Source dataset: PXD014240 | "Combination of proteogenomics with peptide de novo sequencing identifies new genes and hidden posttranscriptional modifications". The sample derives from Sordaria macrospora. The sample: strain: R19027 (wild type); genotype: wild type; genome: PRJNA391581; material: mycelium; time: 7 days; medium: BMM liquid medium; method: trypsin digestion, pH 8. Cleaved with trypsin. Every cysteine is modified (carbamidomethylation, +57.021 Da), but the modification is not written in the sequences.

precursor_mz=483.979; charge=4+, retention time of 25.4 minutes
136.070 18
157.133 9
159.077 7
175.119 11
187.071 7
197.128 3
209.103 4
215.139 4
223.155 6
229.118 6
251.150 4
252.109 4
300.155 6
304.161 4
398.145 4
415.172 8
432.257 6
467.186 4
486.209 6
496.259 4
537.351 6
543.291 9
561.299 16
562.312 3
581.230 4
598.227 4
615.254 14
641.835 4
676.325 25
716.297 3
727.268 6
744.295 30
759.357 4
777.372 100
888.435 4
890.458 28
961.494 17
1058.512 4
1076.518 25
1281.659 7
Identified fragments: 175.119 (y1 +R); 304.161 (y2 +E); 432.257 (y3 +K); 561.299 (y4 +E); 676.325 (y5 +D); 777.372 (y6 +T); 890.458 (y7 +I); 961.494 (y8 +A); 1076.518 (y9 +D); 415.172 (b3 +YNH); 486.209 (b4 +A); 615.254 (b5 +E); 744.295 (b6 +E); 543.291 (y4-H2O); 759.357 (y6-H2O); 1058.512 (y9-H2O); 398.145 (b3-NH3); 598.227 (b5-NH3); 727.268 (b6-NH3); 716.297 (a6); 159.077 (DA-CO internal); 187.071 (DA internal); 197.128 (IT-H2O internal); 209.103 (HA internal); 215.139 (IT internal); 229.118 (LD internal); 252.109 (NH internal); 300.155 (LDA internal); 467.186 (HAEE internal)
Rank 1: YNHAEELDAITDEKER
Certainty: firm
Theoretical neutral mass: 1931.8861 Da | Share of listed intensity explained: 84% | Bonds covered: 13 of 15 | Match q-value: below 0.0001